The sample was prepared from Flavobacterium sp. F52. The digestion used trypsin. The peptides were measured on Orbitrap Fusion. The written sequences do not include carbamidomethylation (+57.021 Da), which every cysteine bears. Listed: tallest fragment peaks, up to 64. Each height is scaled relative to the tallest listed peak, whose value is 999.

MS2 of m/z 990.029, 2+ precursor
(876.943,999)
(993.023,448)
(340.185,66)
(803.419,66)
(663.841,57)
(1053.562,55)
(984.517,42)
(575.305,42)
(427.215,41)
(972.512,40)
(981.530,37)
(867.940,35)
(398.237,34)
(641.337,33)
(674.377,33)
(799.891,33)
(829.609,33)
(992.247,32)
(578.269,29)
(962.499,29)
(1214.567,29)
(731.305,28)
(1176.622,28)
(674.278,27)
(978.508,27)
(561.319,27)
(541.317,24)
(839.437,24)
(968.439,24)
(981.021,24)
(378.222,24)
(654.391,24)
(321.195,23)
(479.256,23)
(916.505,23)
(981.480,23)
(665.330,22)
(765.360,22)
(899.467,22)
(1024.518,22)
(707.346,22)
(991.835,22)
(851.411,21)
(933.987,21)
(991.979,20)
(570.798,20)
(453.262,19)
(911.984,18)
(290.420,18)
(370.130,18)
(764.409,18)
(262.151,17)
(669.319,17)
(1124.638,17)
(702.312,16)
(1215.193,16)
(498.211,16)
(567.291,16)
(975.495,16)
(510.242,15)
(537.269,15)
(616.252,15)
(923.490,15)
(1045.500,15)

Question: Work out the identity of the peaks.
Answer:
  262.151 y2+ +SR
  575.305 y5+ +LEA
  674.377 y6+ +V
  803.419 y7+ +E
  916.505 y8+ +L
  1053.562 y9+ +H
  570.798 y10++ +S
  663.841 y11++ +W
  707.346 y12++ +S
  876.943 y15++ +PEL
  453.262 b4+
  1176.622 b10+
  899.467 y8-NH3+
  867.940 y15-H2O++
  981.021 precursor-H2O++
  981.530 precursor-NH3++
  340.185 internal IPE
  427.215 internal PELS
  479.256 internal HLEV

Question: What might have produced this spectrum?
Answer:
* IIPELSWSHLEVLEASR, 0.99

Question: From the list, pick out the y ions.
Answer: y2, y5, y6, y7, y8, y9, y10, y11, y12 and y15.